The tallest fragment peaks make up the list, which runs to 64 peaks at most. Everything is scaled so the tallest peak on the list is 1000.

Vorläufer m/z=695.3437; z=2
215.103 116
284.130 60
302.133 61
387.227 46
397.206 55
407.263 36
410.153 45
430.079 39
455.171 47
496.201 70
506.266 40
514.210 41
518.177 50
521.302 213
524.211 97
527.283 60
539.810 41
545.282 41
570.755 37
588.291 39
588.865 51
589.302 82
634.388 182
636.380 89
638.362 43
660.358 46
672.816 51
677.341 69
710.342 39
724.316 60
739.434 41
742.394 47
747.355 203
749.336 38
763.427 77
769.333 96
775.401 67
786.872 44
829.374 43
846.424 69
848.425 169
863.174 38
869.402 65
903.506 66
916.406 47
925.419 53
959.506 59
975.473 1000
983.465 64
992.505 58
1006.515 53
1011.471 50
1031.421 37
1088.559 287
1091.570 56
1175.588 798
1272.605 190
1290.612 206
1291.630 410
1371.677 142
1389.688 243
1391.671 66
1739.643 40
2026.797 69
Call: VDSLN(-17.03)DEINFLK
Assignment confidence: leaning
Alternatives: none close
Marked peaks:
215.103,b2
302.133,b3
397.206,b4-H2O
407.263,y3
521.302,y4
588.291,y10 2+
634.388,y5
763.427,y6
975.473,y8
1088.559,y9
1175.588,y10
1272.605,y11-H2O
1290.612,y11
1389.688,parent

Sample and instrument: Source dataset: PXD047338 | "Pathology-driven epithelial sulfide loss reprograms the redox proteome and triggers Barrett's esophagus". The sample was taken from Homo sapiens. The sample: material: esophageal biopsy. enzyme=trypsin. The experiment used timsTOF Pro 2 as its mass spectrometer.